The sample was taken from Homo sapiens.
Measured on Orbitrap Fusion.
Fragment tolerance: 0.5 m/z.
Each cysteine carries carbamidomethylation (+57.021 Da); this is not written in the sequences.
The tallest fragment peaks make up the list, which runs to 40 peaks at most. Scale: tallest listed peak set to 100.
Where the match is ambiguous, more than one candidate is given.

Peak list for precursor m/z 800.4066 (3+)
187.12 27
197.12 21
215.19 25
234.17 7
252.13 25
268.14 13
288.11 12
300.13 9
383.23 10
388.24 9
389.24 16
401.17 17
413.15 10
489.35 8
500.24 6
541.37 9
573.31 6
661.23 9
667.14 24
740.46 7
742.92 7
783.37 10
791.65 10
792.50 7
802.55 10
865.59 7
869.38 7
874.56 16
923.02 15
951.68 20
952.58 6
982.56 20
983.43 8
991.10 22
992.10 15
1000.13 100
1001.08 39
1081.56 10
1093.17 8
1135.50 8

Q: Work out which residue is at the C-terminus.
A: The residue is lysine (K).

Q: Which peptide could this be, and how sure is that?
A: LTADPGGSSETSSQVLENHTK[Label:13C(6)15N(2)]PK[Label:13C(6)15N(2)], firm, 99%

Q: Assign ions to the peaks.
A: {"187.12": "a2", "197.12": "b2-H2O", "215.19": "b2", "234.17": "y2-H2O", "252.13": "y2", "268.14": "b3-H2O", "383.23": "b4-H2O", "388.24": "y3", "401.17": "b4", "489.35": "y4", "541.37": "y9++", "667.14": "y19+++", "740.46": "y6", "742.92": "y13++", "869.38": "y7", "923.02": "y17++", "951.68": "y18++", "982.56": "y8", "983.43": "y8 13C", "991.10": "y19-H2O++", "1000.13": "y19++", "1081.56": "y9", "1093.17": "y21++"}